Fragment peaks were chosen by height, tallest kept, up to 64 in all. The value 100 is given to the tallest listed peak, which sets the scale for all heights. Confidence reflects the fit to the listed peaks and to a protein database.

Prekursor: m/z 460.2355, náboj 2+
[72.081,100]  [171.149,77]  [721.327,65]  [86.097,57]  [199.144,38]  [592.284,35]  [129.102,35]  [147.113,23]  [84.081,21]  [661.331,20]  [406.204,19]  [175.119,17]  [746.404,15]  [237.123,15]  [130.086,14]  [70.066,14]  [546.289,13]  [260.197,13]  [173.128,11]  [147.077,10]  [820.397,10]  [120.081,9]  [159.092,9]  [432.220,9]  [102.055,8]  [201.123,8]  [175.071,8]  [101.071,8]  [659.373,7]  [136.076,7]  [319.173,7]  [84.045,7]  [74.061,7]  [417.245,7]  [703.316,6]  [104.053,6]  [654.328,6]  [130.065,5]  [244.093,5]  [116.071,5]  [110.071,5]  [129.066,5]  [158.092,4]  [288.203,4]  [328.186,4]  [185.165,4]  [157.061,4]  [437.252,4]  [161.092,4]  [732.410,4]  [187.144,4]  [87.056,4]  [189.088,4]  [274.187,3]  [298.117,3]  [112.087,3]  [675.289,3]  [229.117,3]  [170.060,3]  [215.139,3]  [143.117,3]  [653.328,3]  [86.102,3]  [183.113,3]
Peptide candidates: {"VVEWSGSR": "almost certain, 99%"}
Modified residues: none | Molecular formula: C40H62N12O13 | Error: +0.6 ppm | Intensity explained: 50% | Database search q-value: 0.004 | Neutral mass: 918.456 Da | Order not fixed by the main ion series: G6-S7
Fragment ions: 72.081 = imm(V), 84.045 = imm(E-H2O), 102.055 = imm(E), 112.087 = imm(R-NH3), 158.092 = y1-NH3, 159.092 = imm(W), 171.149 = a2, 175.119 = y1, 199.144 = b2, 201.123 = int. VE-CO, 229.117 = int. VE, 319.173 = y3, 328.186 = b3, 406.204 = y4, 592.284 = y5, 703.316 = y6-H2O, 721.327 = y6, 820.397 = y7

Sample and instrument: The biological source of the sample is Arabidopsis thaliana. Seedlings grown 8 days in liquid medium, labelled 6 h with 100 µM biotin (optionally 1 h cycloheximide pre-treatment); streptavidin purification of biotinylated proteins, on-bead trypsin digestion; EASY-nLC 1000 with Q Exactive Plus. Conditions of this sample: material: seedlings; time: 8 days growth, 6 h biotin labelling; medium: liquid medium; extract: streptavidin-purified biotinylated proteins, on-bead trypsin digest. Enzyme used for proteolysis: trypsin. Recorded on Q Exactive Plus.